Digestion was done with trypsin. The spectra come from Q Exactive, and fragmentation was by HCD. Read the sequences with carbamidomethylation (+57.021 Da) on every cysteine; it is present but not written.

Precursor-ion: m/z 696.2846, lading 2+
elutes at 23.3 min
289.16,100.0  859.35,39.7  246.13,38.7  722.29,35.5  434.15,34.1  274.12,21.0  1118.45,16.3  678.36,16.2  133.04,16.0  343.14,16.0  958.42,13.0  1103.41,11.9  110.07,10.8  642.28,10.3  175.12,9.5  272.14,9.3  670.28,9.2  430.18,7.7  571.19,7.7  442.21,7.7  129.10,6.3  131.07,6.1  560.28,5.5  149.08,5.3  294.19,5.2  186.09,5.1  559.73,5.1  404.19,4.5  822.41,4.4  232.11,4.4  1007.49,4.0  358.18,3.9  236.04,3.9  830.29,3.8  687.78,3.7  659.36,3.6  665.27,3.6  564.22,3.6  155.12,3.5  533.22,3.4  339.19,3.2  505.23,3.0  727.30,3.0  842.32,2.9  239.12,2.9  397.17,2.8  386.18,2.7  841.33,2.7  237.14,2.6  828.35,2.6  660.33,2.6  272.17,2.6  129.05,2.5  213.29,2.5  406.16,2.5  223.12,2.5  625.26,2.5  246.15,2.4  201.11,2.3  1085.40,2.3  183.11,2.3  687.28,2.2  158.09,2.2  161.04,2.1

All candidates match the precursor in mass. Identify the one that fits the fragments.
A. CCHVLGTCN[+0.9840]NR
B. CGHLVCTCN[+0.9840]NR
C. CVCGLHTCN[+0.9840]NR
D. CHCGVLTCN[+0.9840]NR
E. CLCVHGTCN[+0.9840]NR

CLCVHGTCN[+0.9840]NR, listed as E.

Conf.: confident, 99%
Marked peaks:
  175.12 y1
  289.16 y2
  404.19 y3
  564.22 y4
  665.27 y5
  722.29 y6
  859.35 y7
  430.18 y7++
  958.42 y8
  1118.45 y9
  559.73 y9++
  274.12 b2
  434.15 b3
  533.22 b4
  670.28 b5
  727.30 b6
  828.35 b7
  1103.41 b9
  158.09 y1-NH3
  272.14 y2-NH3
  386.18 y3-H2O
  841.33 y7-H2O
  842.32 y7-NH3
  1085.40 b9-H2O
  133.04 a1
  246.13 a2
  406.16 a3
  505.23 a4
  642.28 a5
  687.28 prec-H2O++
  687.78 prec-NH3++
  237.14 internal-VH
  397.17 internal-CVH
  110.07 imm. H